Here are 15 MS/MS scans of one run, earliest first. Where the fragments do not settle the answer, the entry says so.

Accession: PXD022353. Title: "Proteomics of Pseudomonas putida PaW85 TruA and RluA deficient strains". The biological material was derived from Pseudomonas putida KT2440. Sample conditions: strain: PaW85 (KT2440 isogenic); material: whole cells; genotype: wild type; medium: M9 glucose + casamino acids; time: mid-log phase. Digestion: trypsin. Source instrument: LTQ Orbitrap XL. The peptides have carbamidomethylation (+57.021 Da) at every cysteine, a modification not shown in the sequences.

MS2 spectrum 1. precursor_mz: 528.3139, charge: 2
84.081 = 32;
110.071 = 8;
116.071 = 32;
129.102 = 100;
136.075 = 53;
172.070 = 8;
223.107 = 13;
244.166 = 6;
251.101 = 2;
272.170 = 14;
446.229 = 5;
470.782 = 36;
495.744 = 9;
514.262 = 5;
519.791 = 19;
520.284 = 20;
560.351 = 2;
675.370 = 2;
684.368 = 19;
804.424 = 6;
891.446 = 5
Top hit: GNVKDAVKKP (90%)
Annotated peaks: [(84.08, "K-17 immonium"), (116.07, "y1"), (172.07, "b2"), (244.17, "y2"), (470.78, "b9(2+)"), (514.26, "b5"), (684.37, "b7")]

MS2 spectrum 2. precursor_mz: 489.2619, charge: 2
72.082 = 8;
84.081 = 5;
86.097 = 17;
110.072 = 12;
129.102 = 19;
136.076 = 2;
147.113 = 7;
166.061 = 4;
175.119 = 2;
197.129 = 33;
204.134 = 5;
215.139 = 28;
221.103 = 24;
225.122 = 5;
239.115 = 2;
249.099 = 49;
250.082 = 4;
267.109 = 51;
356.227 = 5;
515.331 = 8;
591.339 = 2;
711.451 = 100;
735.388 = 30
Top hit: HEAVIHSGK (65%); something else (35%)
Annotated peaks: [(72.08, "V immonium"), (84.08, "K-17 immonium"), (86.10, "L/I immonium"), (110.07, "H immonium"), (129.10, "y1-18"), (147.11, "y1"), (204.13, "y2"), (239.12, "a2"), (249.10, "b2-18"), (267.11, "b2")]

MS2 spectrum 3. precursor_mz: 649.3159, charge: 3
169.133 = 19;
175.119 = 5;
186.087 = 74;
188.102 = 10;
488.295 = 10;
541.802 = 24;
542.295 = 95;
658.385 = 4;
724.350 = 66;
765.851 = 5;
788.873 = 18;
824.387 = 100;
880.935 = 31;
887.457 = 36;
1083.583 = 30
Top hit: ANIAEPRGEFEEDGQKR (90%)
Annotated peaks: [(175.12, "y1"), (186.09, "b2"), (488.30, "y4"), (724.35, "y12(2+)"), (788.87, "y13(2+)"), (824.39, "y14(2+)"), (880.94, "y15(2+)")]

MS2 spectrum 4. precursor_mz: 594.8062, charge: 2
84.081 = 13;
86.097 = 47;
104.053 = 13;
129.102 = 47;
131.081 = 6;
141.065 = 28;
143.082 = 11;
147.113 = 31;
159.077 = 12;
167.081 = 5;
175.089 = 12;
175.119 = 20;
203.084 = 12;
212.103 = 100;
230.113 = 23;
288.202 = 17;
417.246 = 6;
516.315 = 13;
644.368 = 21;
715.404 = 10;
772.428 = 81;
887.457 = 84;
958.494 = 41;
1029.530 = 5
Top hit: no peptide assigned

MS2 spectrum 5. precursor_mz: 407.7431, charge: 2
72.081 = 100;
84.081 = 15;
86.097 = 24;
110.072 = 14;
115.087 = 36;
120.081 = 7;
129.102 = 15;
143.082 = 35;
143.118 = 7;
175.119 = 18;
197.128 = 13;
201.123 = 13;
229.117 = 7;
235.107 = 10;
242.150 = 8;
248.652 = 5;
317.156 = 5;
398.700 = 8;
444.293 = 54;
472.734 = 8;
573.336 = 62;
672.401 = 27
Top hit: AAVEGVLR (80%); something else (20%)
Annotated peaks: [(72.08, "V immonium"), (86.10, "L/I immonium"), (115.09, "a2"), (143.08, "b2"), (175.12, "y1"), (201.12, "internal VE-28"), (229.12, "internal VE"), (242.15, "b3"), (444.29, "y4"), (573.34, "y5"), (672.40, "y6")]

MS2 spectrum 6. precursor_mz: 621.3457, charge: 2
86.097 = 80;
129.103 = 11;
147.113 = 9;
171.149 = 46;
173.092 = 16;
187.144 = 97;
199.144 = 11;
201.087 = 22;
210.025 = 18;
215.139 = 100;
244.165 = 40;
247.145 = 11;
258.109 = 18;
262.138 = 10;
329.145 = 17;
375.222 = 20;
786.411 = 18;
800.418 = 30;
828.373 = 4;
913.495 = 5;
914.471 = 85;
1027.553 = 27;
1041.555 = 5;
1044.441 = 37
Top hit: TLIGASNVNQPK (90%)
Annotated peaks: [(86.10, "L/I immonium"), (129.10, "y1-18"), (147.11, "y1"), (187.14, "a2"), (215.14, "b2"), (244.17, "y2"), (786.41, "y7"), (914.47, "y9"), (1027.55, "y10")]

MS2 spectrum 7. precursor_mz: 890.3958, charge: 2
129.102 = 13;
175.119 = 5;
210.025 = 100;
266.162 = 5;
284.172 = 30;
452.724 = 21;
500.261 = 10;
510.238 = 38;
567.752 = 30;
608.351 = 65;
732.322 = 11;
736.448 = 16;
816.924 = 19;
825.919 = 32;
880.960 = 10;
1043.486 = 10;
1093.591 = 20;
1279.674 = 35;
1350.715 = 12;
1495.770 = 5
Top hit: none found

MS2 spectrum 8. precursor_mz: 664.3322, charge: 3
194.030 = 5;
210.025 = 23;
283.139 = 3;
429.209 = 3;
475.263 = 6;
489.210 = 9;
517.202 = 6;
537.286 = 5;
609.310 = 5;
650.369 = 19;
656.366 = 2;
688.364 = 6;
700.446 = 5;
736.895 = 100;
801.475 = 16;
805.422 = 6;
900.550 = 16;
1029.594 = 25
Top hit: not identified

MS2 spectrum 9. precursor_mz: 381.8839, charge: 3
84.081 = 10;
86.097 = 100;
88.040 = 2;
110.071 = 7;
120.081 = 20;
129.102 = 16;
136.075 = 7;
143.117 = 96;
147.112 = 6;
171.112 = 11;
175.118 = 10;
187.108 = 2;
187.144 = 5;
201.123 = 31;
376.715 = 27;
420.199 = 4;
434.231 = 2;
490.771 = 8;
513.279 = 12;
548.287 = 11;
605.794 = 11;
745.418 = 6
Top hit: none found

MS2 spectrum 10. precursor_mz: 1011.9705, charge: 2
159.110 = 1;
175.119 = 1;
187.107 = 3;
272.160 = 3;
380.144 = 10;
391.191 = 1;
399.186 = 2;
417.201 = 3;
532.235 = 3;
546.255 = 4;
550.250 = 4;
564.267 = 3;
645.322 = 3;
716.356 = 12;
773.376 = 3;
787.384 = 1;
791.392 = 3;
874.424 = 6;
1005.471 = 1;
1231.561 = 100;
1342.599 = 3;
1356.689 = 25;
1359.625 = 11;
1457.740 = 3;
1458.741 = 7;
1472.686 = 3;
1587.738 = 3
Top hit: VATYDLQPEMSAPEVTDR as its M+1 isotope (90%)
Annotated peaks: [(175.12, "y1"), (272.16, "b3"), (380.14, "internal TYD"), (391.19, "y3"), (532.24, "b5-18"), (550.25, "b5"), (645.32, "b6-18"), (716.36, "y6"), (773.38, "b7-18"), (787.38, "y7"), (791.39, "b7"), (874.42, "y8"), (1005.47, "y9"), (1231.56, "y11"), (1342.60, "y12-17"), (1359.63, "y12"), (1587.74, "y14")]

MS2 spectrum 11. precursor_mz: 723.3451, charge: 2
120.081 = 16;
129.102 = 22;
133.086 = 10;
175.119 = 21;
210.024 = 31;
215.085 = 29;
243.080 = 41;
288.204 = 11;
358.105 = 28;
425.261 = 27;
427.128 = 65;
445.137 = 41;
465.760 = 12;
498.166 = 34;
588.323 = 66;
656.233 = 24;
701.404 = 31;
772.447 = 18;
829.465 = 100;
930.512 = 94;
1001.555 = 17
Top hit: (-17.03)-QEGM(+15.99)QTHFTVLR (85%); something else (15%)
Annotated peaks: [(120.08, "F immonium"), (175.12, "y1"), (288.20, "y2"), (427.13, "b4-18"), (445.14, "b4"), (656.23, "b6-18"), (772.45, "y6"), (1001.56, "y8")]

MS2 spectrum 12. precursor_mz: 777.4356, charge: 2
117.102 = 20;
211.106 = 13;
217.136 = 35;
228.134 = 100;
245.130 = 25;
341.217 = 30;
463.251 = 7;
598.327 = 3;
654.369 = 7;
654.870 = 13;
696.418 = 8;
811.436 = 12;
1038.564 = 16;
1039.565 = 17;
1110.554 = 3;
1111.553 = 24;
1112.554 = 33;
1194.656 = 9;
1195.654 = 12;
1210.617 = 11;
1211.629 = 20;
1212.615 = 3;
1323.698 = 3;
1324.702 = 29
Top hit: no reliable match

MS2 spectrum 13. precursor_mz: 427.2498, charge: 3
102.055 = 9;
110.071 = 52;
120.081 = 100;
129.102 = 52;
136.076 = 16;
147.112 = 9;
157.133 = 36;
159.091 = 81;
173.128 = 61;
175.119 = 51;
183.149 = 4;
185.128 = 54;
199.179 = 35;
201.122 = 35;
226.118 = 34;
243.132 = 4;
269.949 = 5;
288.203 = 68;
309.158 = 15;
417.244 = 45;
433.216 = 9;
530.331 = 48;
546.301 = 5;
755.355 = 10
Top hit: no confident match

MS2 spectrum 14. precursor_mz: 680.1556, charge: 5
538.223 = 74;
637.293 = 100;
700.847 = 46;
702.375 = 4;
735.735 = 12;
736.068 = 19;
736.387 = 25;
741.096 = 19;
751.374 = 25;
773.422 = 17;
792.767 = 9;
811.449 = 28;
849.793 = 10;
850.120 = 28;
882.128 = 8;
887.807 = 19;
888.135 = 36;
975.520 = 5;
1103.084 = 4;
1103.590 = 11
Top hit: HADDVVVNDGGLAALHEQIDRLHHFYLTLK (90%)
Annotated peaks: [(538.22, "b5"), (637.29, "b6"), (735.74, "y18(3+)"), (736.07, "y18(3+)+i"), (773.42, "y19(3+)"), (811.45, "y21(3+)"), (849.79, "y22(3+)"), (850.12, "y22(3+)+i"), (887.81, "y23(3+)"), (888.14, "y23(3+)+i"), (975.52, "y15(2+)"), (1103.08, "y18(2+)"), (1103.59, "y18(2+)+i")]

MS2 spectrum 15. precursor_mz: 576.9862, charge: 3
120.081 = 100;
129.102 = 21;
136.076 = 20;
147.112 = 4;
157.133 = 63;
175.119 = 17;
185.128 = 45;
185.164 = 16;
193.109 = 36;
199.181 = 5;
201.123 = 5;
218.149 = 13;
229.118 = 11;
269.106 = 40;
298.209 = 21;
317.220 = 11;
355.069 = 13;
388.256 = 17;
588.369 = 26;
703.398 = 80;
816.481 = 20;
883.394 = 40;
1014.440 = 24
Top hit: AILVESGDELNSLAVAK (90%)
Annotated peaks: [(129.10, "y1-18"), (147.11, "y1"), (157.13, "a2"), (185.13, "b2"), (201.12, "y2-17"), (218.15, "y2"), (298.21, "b3"), (317.22, "y3"), (388.26, "y4"), (588.37, "y6")]